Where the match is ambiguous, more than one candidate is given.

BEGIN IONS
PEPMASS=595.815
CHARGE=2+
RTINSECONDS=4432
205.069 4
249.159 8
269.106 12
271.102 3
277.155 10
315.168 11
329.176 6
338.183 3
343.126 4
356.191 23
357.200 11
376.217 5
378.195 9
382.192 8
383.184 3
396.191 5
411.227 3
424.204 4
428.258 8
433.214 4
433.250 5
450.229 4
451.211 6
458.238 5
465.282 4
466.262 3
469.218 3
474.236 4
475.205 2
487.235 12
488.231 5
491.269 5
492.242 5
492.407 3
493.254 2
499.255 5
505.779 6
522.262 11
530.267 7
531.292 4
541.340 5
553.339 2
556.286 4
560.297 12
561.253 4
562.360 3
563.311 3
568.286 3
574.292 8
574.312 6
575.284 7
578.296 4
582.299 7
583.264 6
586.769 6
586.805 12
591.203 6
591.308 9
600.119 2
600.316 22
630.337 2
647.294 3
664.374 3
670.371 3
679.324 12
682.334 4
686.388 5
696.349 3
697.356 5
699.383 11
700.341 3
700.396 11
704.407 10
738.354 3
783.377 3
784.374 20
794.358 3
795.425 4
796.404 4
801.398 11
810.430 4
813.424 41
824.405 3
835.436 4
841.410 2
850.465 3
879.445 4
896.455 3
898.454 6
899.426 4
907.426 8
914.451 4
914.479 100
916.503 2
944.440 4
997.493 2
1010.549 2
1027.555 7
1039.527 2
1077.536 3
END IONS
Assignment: YLTNVLMHSL
Probability: 0.50
Next best: YLTNVIMHSL (confidence 0.50)
The sequence fits with Ile and with Leu.
Peak annotations for the leading candidate: y3 at 356.191, y4 at 487.235, y5 at 600.316, y6 at 699.383, y7 at 813.424, y8 at 914.479, y9 at 1027.555, b2 at 277.155, b3 at 378.195, b4 at 492.242, b5 at 591.308, b6 at 704.407, b7 at 835.436, b9^2 at 530.267, y3-H2O at 338.183, y4-H2O at 469.218, y5-H2O at 582.299, y7-H2O at 795.425, y7-NH3 at 796.404, y8-H2O at 896.455, y9-NH3 at 1010.549, y9-NH3^2 at 505.779, b4-H2O at 474.236, b5-NH3 at 574.292, b6-H2O at 686.388, a2 at 249.159, parent-H2O^2 at 586.805, int MH at 269.106, int TNV at 315.168, int LMH at 382.192, int NVLM at 458.238

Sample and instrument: Sample: Flavobacterium johnsoniae. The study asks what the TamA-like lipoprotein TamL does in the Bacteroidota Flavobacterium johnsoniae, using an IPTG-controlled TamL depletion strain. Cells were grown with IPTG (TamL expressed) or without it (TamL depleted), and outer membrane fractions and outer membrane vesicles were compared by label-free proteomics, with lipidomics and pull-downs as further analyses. Conditions of this sample: medium: CYE medium. Digestion enzyme: trypsin. The spectra were recorded on timsTOF Pro.